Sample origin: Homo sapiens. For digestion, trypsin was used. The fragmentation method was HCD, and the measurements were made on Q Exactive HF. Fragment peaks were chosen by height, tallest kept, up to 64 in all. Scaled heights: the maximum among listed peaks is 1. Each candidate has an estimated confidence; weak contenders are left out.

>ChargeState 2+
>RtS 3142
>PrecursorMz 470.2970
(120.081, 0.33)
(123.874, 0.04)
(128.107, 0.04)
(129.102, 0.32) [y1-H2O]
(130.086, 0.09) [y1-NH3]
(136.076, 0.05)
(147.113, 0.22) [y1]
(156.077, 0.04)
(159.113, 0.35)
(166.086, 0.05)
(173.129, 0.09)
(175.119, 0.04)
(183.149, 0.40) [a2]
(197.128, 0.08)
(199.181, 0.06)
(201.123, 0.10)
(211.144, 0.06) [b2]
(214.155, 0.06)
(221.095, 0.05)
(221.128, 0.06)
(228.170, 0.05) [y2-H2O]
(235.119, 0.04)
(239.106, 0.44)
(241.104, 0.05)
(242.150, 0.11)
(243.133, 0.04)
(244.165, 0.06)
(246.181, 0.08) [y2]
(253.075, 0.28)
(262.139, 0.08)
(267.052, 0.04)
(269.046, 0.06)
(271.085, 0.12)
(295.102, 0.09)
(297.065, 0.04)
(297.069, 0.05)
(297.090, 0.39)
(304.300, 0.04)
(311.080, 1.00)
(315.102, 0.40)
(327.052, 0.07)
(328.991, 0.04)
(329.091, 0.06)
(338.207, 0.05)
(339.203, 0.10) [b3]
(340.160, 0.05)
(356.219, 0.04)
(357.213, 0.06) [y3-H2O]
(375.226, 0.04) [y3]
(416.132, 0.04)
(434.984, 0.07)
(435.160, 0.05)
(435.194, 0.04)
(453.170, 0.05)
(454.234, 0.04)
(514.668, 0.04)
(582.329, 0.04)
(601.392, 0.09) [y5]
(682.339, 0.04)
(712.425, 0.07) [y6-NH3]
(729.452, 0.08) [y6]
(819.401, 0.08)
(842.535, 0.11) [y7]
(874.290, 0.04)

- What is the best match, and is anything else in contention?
  PLQLLEVK, very strong, 99%

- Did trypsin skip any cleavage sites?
  It has none.